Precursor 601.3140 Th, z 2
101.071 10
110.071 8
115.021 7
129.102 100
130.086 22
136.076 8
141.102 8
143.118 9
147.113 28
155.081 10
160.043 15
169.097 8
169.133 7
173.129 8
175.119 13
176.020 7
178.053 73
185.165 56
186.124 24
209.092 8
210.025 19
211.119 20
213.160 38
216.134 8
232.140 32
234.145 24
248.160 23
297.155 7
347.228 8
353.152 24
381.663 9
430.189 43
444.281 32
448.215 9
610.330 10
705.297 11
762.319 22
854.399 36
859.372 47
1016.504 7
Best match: GKEEWQPVTK (near certain)
PTMs: none
Formula: C54H84N14O17
Calculated mass: 1200.6139 Da
Matched intensity: 31%
Bond coverage: 5 of 9
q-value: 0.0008
Measured neutral mass: 1200.613 Da
Peak annotations:
147.113  y1
248.160  y2
347.228  y3
444.281  y4
1016.504  y8
186.124  b2
129.102  y1-H2O
130.086  y1-NH3
169.097  b2-NH3
297.155  b3-H2O
101.071  imm. Q
Probable second peptide in the scan: VLEPGPC[+57.0215]TDGR (2+, m/z 600.79): y1 175.119, b2 213.160, y2 232.140, y4 448.215, y6 705.297, y7 762.319, y8 859.372

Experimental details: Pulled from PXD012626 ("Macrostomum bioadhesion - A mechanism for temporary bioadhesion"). This one is from Macrostomum lignano. Experimental condition: strain: DV1; material: adhesive footprints. Digestion of the proteins employed trypsin. MS instrument: Q Exactive | fragmentation: HCD.